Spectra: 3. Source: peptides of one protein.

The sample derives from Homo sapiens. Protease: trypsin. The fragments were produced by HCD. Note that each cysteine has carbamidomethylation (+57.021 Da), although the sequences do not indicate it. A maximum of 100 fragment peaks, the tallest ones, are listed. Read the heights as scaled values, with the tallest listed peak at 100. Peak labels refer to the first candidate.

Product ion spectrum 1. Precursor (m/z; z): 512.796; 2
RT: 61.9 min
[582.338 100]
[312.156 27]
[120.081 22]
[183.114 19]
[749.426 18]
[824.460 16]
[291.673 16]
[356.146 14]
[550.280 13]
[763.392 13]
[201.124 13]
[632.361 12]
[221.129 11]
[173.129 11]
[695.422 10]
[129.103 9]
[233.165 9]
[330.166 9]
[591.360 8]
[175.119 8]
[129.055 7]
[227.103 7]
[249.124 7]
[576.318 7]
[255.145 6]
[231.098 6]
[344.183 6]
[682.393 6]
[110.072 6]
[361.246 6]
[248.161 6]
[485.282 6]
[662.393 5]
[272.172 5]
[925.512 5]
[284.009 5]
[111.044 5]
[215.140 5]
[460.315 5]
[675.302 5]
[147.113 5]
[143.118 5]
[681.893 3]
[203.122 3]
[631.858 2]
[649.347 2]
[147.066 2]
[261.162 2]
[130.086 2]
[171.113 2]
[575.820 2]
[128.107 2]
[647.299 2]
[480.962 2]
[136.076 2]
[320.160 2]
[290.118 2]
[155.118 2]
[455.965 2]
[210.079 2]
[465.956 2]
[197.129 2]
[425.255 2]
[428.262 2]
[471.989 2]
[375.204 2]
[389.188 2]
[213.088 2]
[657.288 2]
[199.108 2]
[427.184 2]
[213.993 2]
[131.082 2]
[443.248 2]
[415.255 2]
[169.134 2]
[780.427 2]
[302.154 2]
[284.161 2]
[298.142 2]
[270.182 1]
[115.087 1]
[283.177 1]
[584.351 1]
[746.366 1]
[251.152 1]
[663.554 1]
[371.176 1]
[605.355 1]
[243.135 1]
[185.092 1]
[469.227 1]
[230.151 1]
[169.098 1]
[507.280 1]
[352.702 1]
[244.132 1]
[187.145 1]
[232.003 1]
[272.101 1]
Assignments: 169.134 (int. VP-CO), 173.129 (a2), 175.119 (y1), 183.114 (b2-H2O), 197.129 (int. VP), 201.124 (b2), 213.088 (int. TE-H2O), 215.140 (int. EL-CO), 231.098 (int. TE), 243.135 (int. EL), 255.145 (y2-NH3), 272.172 (y2), 291.673 (y6++), 312.156 (b3-H2O), 330.166 (b3), 344.183 (int. TEL), 415.255 (a4), 428.262 (y4), 443.248 (b4), 485.282 (y5), 582.338 (y6), 695.422 (y7), 824.460 (y8), 925.512 (y9)
First choice: VTELPGGVPR - very high

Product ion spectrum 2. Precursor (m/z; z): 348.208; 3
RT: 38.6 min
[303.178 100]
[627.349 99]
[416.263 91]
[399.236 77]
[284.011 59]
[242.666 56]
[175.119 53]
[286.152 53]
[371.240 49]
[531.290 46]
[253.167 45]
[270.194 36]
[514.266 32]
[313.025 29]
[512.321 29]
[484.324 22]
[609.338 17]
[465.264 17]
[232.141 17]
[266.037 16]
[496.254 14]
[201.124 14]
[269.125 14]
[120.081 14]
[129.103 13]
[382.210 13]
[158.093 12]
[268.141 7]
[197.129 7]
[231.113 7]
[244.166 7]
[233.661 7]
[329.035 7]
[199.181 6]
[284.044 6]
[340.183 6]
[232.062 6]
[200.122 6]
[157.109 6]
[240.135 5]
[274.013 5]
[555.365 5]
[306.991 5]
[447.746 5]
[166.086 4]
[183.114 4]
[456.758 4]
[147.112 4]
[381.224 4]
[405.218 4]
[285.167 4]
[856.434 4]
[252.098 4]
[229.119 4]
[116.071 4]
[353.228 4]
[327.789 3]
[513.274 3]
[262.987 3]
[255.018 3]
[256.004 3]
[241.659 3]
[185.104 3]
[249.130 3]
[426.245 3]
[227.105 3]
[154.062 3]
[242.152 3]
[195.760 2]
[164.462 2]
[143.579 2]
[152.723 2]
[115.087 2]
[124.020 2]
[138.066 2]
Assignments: 143.579 (y2-NH3++), 157.109 (y1-H2O), 158.093 (y1-NH3), 175.119 (y1), 200.122 (b3++), 201.124 (int. LD-CO), 229.119 (int. LD), 242.152 (int. LQ), 253.167 (b2-NH3), 270.194 (b2), 285.167 (y2-H2O), 286.152 (y2-NH3), 303.178 (y2), 371.240 (a3), 381.224 (b3-H2O), 382.210 (b3-NH3), 399.236 (b3), 416.263 (y3), 465.264 (y7++), 484.324 (a4), 512.321 (b4), 513.274 (y4-H2O), 514.266 (y4-NH3), 531.290 (y4), 609.338 (b5-H2O), 627.349 (b5)
First choice: LRELDLQR - very high

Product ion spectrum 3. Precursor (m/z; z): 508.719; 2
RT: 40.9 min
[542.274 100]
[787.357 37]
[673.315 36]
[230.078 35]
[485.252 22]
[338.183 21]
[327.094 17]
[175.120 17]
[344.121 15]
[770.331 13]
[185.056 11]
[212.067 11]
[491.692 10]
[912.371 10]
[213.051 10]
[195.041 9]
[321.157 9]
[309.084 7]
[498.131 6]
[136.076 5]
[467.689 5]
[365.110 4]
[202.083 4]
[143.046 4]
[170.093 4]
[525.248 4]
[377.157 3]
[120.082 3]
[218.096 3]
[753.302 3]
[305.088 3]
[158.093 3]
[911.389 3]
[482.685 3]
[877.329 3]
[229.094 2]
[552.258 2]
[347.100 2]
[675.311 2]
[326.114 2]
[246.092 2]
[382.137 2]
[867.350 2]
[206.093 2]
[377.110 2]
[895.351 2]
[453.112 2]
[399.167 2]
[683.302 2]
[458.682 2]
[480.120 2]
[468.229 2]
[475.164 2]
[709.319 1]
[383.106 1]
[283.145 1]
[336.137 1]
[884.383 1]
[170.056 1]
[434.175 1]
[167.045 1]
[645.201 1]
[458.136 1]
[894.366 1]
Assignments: 120.082 (imm(F)), 136.076 (imm(Y)), 158.093 (y1-NH3), 175.120 (y1), 202.083 (a2), 212.067 (b2-H2O), 213.051 (b2-NH3), 218.096 (int. NM-CO), 229.094 (int. NN), 230.078 (b2), 246.092 (int. NM), 321.157 (y2-NH3), 326.114 (b3-H2O), 327.094 (b3-NH3), 336.137 (int. MGF), 338.183 (y2), 344.121 (b3), 458.136 (b4-NH3), 468.229 (y3-NH3), 475.164 (b4), 485.252 (y3), 525.248 (y4-NH3), 542.274 (y4), 673.315 (y5), 770.331 (y6-NH3), 787.357 (y6), 884.383 (y7-NH3)
First choice: DNNMGFYR - very high

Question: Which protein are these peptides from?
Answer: Transforming growth factor beta activator LRRC33 (NRROS, Q86YC3).

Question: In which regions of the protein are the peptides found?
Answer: LRELDLQR (183-190), DNNMGFYR (281-288), VTELPGGVPR (630-639).

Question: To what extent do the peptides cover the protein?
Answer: Coverage 4% (26/692 residues).